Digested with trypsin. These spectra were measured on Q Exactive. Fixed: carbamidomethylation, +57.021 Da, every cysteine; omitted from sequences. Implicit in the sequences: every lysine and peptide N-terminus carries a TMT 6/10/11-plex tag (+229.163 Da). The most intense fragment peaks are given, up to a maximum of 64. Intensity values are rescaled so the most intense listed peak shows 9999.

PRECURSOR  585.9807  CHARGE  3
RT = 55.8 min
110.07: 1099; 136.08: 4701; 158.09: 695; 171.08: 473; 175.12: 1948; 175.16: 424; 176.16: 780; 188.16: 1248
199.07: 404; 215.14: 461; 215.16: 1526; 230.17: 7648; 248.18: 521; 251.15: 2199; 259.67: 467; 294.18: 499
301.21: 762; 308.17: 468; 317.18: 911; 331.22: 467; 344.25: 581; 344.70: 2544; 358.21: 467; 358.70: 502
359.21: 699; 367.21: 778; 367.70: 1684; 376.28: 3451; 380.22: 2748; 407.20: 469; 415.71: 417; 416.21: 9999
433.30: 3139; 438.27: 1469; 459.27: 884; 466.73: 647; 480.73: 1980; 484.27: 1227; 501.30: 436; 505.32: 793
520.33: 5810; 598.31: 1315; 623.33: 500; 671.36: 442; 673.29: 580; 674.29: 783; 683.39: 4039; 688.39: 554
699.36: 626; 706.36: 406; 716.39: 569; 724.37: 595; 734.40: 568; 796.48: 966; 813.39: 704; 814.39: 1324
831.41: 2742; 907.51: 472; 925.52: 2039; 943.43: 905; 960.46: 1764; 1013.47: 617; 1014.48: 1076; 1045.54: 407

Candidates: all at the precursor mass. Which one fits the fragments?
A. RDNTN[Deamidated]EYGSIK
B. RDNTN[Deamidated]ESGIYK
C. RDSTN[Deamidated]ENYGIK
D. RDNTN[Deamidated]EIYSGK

D, which is RDNTN[Deamidated]EIYSGK.

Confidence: 99%
Peak labels: {"416.21": "b5²⁺", "230.17": "tag ion", "520.33": "y3", "136.08": "immonium Y", "683.39": "y4", "376.28": "y1", "433.30": "y2", "831.41": "b5", "251.15": "b2²⁺", "925.52": "y6", "480.73": "b6²⁺", "960.46": "b6", "814.39": "b5-NH3", "598.31": "b3-NH3", "484.27": "b2-NH3", "796.48": "y5", "943.43": "b6-NH3", "699.36": "b4-NH3", "716.39": "b4", "688.39": "a4", "358.70": "b4²⁺", "907.51": "y6-H2O", "407.20": "b5-H2O²⁺", "308.17": "b3²⁺", "501.30": "b2"}